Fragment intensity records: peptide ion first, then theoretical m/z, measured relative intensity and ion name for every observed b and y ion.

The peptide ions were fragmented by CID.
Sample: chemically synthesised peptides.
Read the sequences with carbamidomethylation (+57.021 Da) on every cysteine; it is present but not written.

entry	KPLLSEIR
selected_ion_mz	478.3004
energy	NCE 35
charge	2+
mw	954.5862
No.|peak_mz|norm. int.|assignment
1|175.119|6|y1
2|226.155|11|b2
3|288.203|100|y2
4|339.239|6|b3
5|414.253|81|y7²⁺
6|417.246|3|y3
7|452.323|11|b4
8|504.278|22|y4
9|617.362|31|y5
10|668.398|64|b6
11|730.446|36|y6
12|781.482|3|b7
13|827.499|94|y7

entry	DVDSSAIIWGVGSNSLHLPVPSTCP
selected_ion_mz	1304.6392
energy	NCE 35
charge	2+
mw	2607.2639
No.|peak_mz|norm. int.|assignment
1|464.181|4|y4
2|561.234|100|y5
3|575.231|3|b6
4|660.302|3|y6
5|688.315|15|b7
6|757.355|11|y7
7|801.399|14|b8
8|811.404|2|y16²⁺
9|870.439|7|y8
10|904.443|1|y17²⁺
11|926.465|2|b18²⁺
12|974.992|2|b19²⁺
13|987.478|24|b9
14|1007.498|17|y9
15|1017.527|2|y19²⁺
16|1024.526|6|b20²⁺
17|1044.500|7|b10
18|1073.052|3|b21²⁺
19|1116.568|4|b22²⁺
20|1120.582|7|y10
21|1140.078|4|y22²⁺
22|1143.568|29|b11
23|1167.092|4|b23²⁺
24|1197.592|7|y23²⁺
25|1200.589|9|b12
26|1207.614|12|y11
27|1247.126|14|y24²⁺
28|1287.622|27|b13
29|1321.657|6|y12
30|1401.664|2|b14
31|1408.689|11|y13
32|1465.710|49|y14
33|1488.697|4|b15
34|1564.779|10|y15
35|1601.781|2|b16
36|1621.800|34|y16
37|1738.839|4|b17
38|1807.880|27|y17
39|1851.924|12|b18
40|1920.964|11|y18

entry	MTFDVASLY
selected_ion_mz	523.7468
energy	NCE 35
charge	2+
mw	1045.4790
No.|peak_mz|norm. int.|assignment
1|182.081|41|y1
2|295.165|14|y2
3|382.197|59|y3
4|453.234|69|y4
5|552.303|3|y5
6|594.259|86|b5
7|665.296|100|b6
8|752.328|21|b7
9|865.412|79|b8

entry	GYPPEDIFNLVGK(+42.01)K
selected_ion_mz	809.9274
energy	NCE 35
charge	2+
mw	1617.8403
No.|peak_mz|norm. int.|assignment
1|374.240|1|y3
2|700.435|100|y6
3|847.504|1|y7
4|1301.710|3|y11
5|1302.636|1|b12